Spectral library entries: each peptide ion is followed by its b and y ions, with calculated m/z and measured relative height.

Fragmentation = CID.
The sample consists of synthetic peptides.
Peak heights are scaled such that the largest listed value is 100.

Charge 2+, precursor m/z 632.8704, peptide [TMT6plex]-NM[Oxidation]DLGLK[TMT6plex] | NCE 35
344.2131(9)(b1+) 376.2757(20)(y1+) 489.3598(8)(y2+) 491.2485(4)(b2+)
546.3813(14)(y3+) 606.2755(59)(b3+) 659.4653(100)(y4+) 719.3596(8)(b4+)
774.4922(9)(y5+) 776.3810(5)(b5+) 889.4651(9)(b6+) 921.5276(6)(y6+)

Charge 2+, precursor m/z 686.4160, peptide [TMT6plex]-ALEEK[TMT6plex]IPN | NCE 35
230.1135(6)(y2+) 301.2073(4)(b1+) 414.2914(3)(b2+) 515.3209(37)(b5++)
543.3340(7)(b3+) 571.8629(100)(b6++) 620.3893(6)(b7++) 672.3766(5)(b4+)
700.4555(3)(y4+) 829.4981(4)(y5+) 958.5406(3)(y6+) 1029.6345(2)(b5+)
1071.6248(4)(y7+) 1142.7185(8)(b6+)

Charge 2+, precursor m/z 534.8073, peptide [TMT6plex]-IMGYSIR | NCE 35
175.1190(55)(y1+) 288.2030(13)(y2+) 343.2543(61)(b1+) 363.6838(27)(y6++)
375.2350(9)(y3+) 474.2948(33)(b2+) 531.3162(4)(b3+) 595.3198(27)(y5+)
694.3796(45)(b4+) 726.3604(100)(y6+) 781.4116(88)(b5+) 894.4957(48)(b6+)

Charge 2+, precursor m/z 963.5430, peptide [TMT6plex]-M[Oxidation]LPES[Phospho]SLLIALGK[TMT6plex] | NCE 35
376.2757(59)(y1+) 377.2056(50)(b1+) 422.2969(2)(y6++) 433.2972(52)(y2+)
478.8389(3)(y7++) 490.2897(74)(b2+) 522.3549(3)(y8++) 546.3813(45)(y3+)
587.3424(6)(b3+) 605.8541(8)(y9++) 617.4184(100)(y4+) 670.3754(11)(y10++)
716.3850(29)(b4+) 718.9018(12)(y11++) 730.5024(53)(y5+) 843.5865(42)(y6+)
883.3834(76)(b5+) 956.6706(3)(y7+) 970.4154(3)(b6+) 1043.7026(85)(y8+)
1083.4995(15)(b7+) 1196.5835(18)(b8+) 1210.7009(18)(y9+) 1309.6676(33)(b9+)
1339.7435(47)(y10+) 1380.7047(17)(b10+) 1436.7963(76)(y11+) 1493.7888(17)(b11+)
1549.8804(20)(y12+) 1550.8103(23)(b12+)

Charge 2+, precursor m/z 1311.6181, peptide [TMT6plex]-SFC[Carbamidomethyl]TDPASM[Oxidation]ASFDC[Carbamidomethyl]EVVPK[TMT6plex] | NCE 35
376.2757(3)(y1+) 464.2707(3)(b2+) 473.3285(70)(y2+) 572.3969(11)(y3+)
624.3013(5)(b3+) 671.4653(4)(y4+) 725.3490(4)(b4+) 840.3759(100)(b5+)
843.4075(4)(y13++) 937.4287(1)(b6+) 960.5386(18)(y6+) 999.9711(3)(y16++)
1008.4658(9)(b7+) 1075.5656(5)(y7+) 1079.9865(1)(y17++) 1095.4978(3)(b8+)
1222.6339(4)(y8+) 1242.5332(3)(b9+) 1313.5703(1)(b10+) 1380.7031(4)(y10+)
1400.6024(2)(b11+) 1527.7385(1)(y11+) 1547.6708(1)(b12+) 1614.7705(2)(y12+)
1662.6978(6)(b13+) 1782.8604(15)(y14+)

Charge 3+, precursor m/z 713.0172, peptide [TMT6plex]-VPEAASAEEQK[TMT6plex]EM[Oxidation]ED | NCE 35
263.0874(2)(y2+) 329.2386(2)(b1+) 410.1228(7)(y3+) 512.7446(3)(y6++)
539.1653(16)(y4+) 555.3340(2)(b3+) 577.2659(12)(y7++) 626.3711(21)(b4+)
641.7872(4)(y8++) 677.3057(7)(y9++) 697.4082(10)(b5+) 784.4402(8)(b6+)
791.8588(1)(y12++) 799.9431(100)(b11++) 855.4774(12)(b7+) 856.3801(4)(y13++)
864.4644(52)(b12++) 896.4233(12)(y5+) 937.9821(37)(b13++) 984.5200(9)(b8+)
1024.4818(7)(y6+) 1113.5625(4)(b9+) 1153.5244(3)(y7+)

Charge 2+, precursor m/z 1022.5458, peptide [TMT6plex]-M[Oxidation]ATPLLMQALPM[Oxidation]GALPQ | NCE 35
357.2133(3)(y3+) 485.2718(1)(y5+) 549.2904(2)(b3+) 729.3600(71)(y7+)
759.4272(2)(b5+) 842.4440(12)(y8+) 872.5113(3)(b6+) 913.4811(5)(y9+)
1003.5518(6)(b7+) 1041.5398(2)(y10+) 1131.6104(4)(b8+) 1172.5802(2)(y11+)
1202.6475(12)(b9+) 1285.6643(1)(y12+) 1315.7316(100)(b10+) 1495.8011(2)(y14+)
1559.8197(1)(b12+) 1687.8783(9)(b14+) 1800.9623(44)(b15+)

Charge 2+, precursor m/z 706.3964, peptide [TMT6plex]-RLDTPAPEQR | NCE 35
303.1775(22)(y2+) 386.2713(7)(b1+) 442.2636(1)(b6++) 457.2223(2)(y8++)
490.7899(2)(b7++) 499.3554(3)(b2+) 513.7643(3)(y9++) 529.2729(7)(y4+)
555.3113(5)(b8++) 600.3100(4)(y5+) 614.3823(100)(b3+) 619.3406(9)(b9++)
697.3628(47)(y6+) 715.4300(3)(b4+) 798.4105(92)(y7+) 812.4828(2)(b5+)
883.5199(8)(b6+) 913.4374(4)(y8+) 980.5726(2)(b7+) 1026.5215(9)(y9+)
1109.6152(32)(b8+) 1237.6738(10)(b9+)

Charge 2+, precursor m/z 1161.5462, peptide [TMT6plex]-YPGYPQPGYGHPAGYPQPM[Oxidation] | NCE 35
393.2336(14)(b1+) 488.2173(16)(y4+) 547.3077(5)(b3+) 651.2807(2)(y5+)
710.3711(28)(b4+) 723.8538(9)(b11++) 807.4238(2)(b5+) 807.8987(9)(b13++)
836.4095(12)(b14++) 876.3920(28)(y8+) 917.9412(46)(b15++) 935.4824(32)(b6+)
965.4330(14)(y18++) 966.4675(4)(b16++) 1013.4509(2)(y9+) 1030.4968(100)(b17++)
1032.5352(4)(b7+) 1070.4724(7)(y10+) 1079.0232(4)(b18++) 1089.5566(2)(b8+)
1252.6200(11)(b9+) 1309.6415(7)(b10+) 1387.6100(19)(y13+) 1446.7003(54)(b11+)
1612.7213(18)(y15+) 1614.7903(11)(b13+) 1671.8118(5)(b14+) 1834.8750(40)(b15+)
1929.8589(14)(y18+)

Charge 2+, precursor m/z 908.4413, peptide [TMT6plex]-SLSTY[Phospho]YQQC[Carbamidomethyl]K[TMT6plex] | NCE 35
317.2022(51)(b1+) 376.2757(76)(y1+) 430.2863(100)(b2+) 517.3184(34)(b3+)
536.3064(63)(y2+) 618.3660(17)(b4+) 650.2858(7)(y7++) 664.3650(87)(y3+)
693.8018(8)(y8++) 750.3438(13)(y9++) 792.4235(57)(y4+) 861.3957(63)(b5+)
955.4869(75)(y5+) 1024.4590(32)(b6+) 1152.5176(41)(b7+) 1198.5165(43)(y6+)
1280.5762(39)(b8+) 1299.5642(58)(y7+) 1386.5962(100)(y8+) 1440.6068(24)(b9+)
1499.6803(45)(y9+)

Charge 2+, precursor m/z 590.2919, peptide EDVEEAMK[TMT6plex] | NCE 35
245.0768(4)(b2+) 344.1452(6)(b3+) 354.2016(2)(y4++) 376.2757(100)(y1+)
418.7229(3)(y5++) 468.2571(8)(y6++) 473.1878(13)(b4+) 507.3162(92)(y2+)
525.7706(30)(y7++) 578.3533(56)(y3+) 602.2304(10)(b5+) 673.2675(39)(b6+)
707.3959(34)(y4+) 804.3080(39)(b7+) 836.4385(21)(y5+) 935.5070(2)(y6+)
1050.5339(63)(y7+)

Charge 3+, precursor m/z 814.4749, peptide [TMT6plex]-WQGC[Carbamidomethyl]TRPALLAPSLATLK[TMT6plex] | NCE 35
331.2259(1)(y4++) 376.2757(36)(y1+) 387.7680(4)(y5++) 416.2495(12)(b1+)
479.8104(4)(y7++) 489.3598(20)(y2+) 509.7581(20)(b6++) 544.3081(11)(b2+)
558.2845(1)(b7++) 590.4075(33)(y3+) 593.8031(7)(b8++) 601.3296(4)(b3+)
628.4130(4)(y10++) 650.3451(19)(b9++) 661.4446(35)(y4+) 663.9315(3)(y11++)
706.8871(56)(b10++) 712.4579(1)(y12++) 742.4057(100)(b11++) 761.3602(9)(b4+)
774.5287(13)(y5+) 790.9321(9)(b12++) 834.4481(28)(b13++) 841.0323(5)(y14++)
861.5607(15)(y6+) 862.4079(11)(b5+) 890.9901(20)(b14++) 921.0477(5)(y15++)
926.5087(47)(b15++) 949.5583(23)(y16++) 958.6135(79)(y7+) 977.0325(36)(b16++)
1013.5876(51)(y17++) 1018.5090(7)(b6+) 1029.6505(20)(y8+) 1033.5746(21)(b17++)
1142.7346(89)(y9+) 1186.5989(3)(b8+) 1255.8187(3)(y10+) 1299.6830(4)(b9+)
1326.8558(3)(y11+) 1412.7670(5)(b10+) 1423.9086(9)(y12+) 1483.8041(13)(b11+)

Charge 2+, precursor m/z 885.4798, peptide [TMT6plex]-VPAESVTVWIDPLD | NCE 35
344.1816(6)(y3+) 459.2086(11)(y4+) 572.2926(4)(y5+) 626.3711(3)(b4+)
713.4031(8)(b5+) 758.3719(86)(y6+) 812.4716(8)(b6+) 857.4404(100)(y7+)
913.5192(1)(b7+) 958.4880(3)(y8+) 1012.5876(83)(b8+) 1057.5564(1)(y9+)
1198.6670(7)(b9+) 1311.7510(13)(b10+) 1426.7780(6)(b11+) 1441.7209(2)(y13+)
1523.8307(1)(b12+)

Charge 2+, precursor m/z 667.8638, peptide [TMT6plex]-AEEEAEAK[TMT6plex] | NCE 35
301.2073(22)(b1+) 324.1999(2)(y4++) 376.2757(35)(y1+) 388.7212(1)(y5++)
430.2499(47)(b2+) 447.3128(100)(y2+) 453.2425(4)(y6++) 517.7638(2)(y7++)
559.2925(65)(b3+) 576.3555(34)(y3+) 647.3926(68)(y4+) 688.3351(56)(b4+)
759.3722(39)(b5+) 776.4351(41)(y5+) 888.4148(88)(b6+) 905.4777(44)(y6+)
959.4519(33)(b7+) 1034.5204(30)(y7+)